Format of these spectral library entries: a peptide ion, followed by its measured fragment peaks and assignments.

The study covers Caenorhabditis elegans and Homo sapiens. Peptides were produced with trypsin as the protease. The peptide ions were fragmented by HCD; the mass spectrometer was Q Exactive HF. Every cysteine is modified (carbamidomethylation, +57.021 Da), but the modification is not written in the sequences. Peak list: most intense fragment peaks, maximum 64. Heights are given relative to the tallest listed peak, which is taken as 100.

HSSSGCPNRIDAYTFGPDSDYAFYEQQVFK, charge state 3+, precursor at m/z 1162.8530
240.097 | 26
243.109 | 28
257.125 | 25 "QQ internal"
293.114 | 25 "YE internal"
294.181 | 100 "y_2"
393.251 | 40 "y_3"
415.147 | 29 "PDSD internal"
472.168 | 28
521.307 | 36 "y_4"
597.256 | 28 "b_11-H2O^2"
606.265 | 46 "b_11^2"
616.214 | 38 "b_6"
641.786 | 28 "b_12^2"
649.373 | 49 "y_5"
709.318 | 36
723.315 | 54 "b_13^2"
751.828 | 24
752.334 | 28
764.830 | 48 "b_14-H2O^2"
773.842 | 50 "b_14^2"
774.342 | 62 "b_14^2 13C"
778.417 | 52 "y_6"
833.382 | 29
835.439 | 31
838.373 | 29 "b_15-H2O^2"
847.365 | 38 "b_15^2"
866.878 | 28 "b_16-H2O^2"
875.887 | 56 "b_16^2"
876.376 | 46
920.415 | 24
941.473 | 69 "y_7"
942.463 | 27
981.922 | 29 "b_18^2"
1074.457 | 37 "b_20-NH3^2"
1082.948 | 49 "b_20^2"
1083.454 | 82 "b_20^2 13C"
1088.537 | 65 "y_8"
1157.225 | 37
1157.516 | 36
1159.583 | 63 "y_9"
1164.987 | 52
1200.020 | 38 "b_22^2"
1200.509 | 64
1211.525 | 38 "b_11"
1274.041 | 47
1322.637 | 53 "y_10"
1437.663 | 31 "y_11"
1445.607 | 39 "b_13"
1524.702 | 39 "y_12"
1525.690 | 40
1528.649 | 32 "b_14-H2O"
1588.675 | 25 "b_28-NH3^2"
1632.209 | 43
1666.749 | 32 "y_29-NH3^2"
1675.724 | 49 "b_15-H2O"
1693.737 | 28 "b_15"
1694.768 | 41
1736.761 | 31 "y_14"
1737.786 | 45
1738.761 | 29
1750.779 | 36 "b_16"
1751.741 | 29
1793.828 | 44 "y_15"
1794.796 | 57
Conf.: very strong, 99%